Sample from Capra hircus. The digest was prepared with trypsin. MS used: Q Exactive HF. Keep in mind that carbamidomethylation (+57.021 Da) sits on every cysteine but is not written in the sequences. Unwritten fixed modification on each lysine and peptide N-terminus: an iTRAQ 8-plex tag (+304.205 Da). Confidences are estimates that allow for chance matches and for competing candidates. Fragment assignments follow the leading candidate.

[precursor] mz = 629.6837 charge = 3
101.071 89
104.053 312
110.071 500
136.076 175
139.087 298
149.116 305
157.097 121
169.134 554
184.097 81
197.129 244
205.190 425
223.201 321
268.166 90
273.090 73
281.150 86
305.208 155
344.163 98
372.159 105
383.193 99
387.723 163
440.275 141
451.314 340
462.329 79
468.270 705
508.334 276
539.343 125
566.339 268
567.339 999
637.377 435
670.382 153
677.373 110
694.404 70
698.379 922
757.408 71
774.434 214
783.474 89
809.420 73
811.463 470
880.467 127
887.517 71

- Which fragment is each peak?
  567.339 b2, 698.379 b3, 468.270 b1, 811.463 b4, 451.314 y1, 104.053 imm(M), 566.339 y2, 136.076 imm(Y), 305.208 intact tag, 670.382 a3, 440.275 a1, 880.467 y5, 539.343 a2, 677.373 y3-NH3, 101.071 imm(Q), 809.420 y4, 694.404 y3

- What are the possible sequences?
    YVMLPVADQDK (99%)

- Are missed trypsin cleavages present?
  No missed sites.

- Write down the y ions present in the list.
  y1, y2, y3, y4 and y5.

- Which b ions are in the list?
  b1, b2, b3 and b4.

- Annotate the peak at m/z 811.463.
  It is b4 at m/z 811.463: the first 4 residues (YVML), charge 1+.